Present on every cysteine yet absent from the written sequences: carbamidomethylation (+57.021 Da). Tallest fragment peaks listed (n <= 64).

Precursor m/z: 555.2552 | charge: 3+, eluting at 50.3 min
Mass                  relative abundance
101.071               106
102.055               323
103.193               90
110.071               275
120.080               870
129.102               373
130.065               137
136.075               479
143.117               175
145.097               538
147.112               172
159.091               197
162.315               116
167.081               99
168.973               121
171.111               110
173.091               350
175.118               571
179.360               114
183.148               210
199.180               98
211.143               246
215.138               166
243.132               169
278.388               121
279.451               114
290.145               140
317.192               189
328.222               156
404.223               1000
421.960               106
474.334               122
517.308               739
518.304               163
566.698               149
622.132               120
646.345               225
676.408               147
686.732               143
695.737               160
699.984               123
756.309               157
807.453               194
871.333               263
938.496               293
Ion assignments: 175.118 y1 +R; 317.192 y3 +AA; 404.223 y4 +S; 517.308 y5 +I; 646.345 y6 +E; 756.309 b6; 871.333 b7 +D; 215.138 internal EI-CO; 243.132 internal EI; 102.055 imm. E; 110.071 imm. H; 120.080 imm. F; 159.091 imm. W
Interpretation: GM(ox)WHDIDFEISAAR
Conf.: 0.98
Elemental formula: C73H106N20O23S
Mass error: -1.4 ppm
Cleavages seen: 7 of 13
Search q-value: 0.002
From protein: EGF and laminin G domain-containing protein-like (LOC116295432, A0A6P8HRT5)
Observed mass: 1662.744 Da

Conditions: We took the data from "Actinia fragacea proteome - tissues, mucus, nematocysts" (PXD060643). Organism of origin: Actinia fragacea. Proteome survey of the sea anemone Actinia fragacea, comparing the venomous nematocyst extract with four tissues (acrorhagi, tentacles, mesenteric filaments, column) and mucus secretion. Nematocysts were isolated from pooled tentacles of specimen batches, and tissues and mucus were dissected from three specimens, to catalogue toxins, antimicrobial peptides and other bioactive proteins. Sample conditions: extract: SDT buffer protein extract, trypsin digest. Proteins were cut into peptides with trypsin. Measurements were performed with Q Exactive HF as the instrument.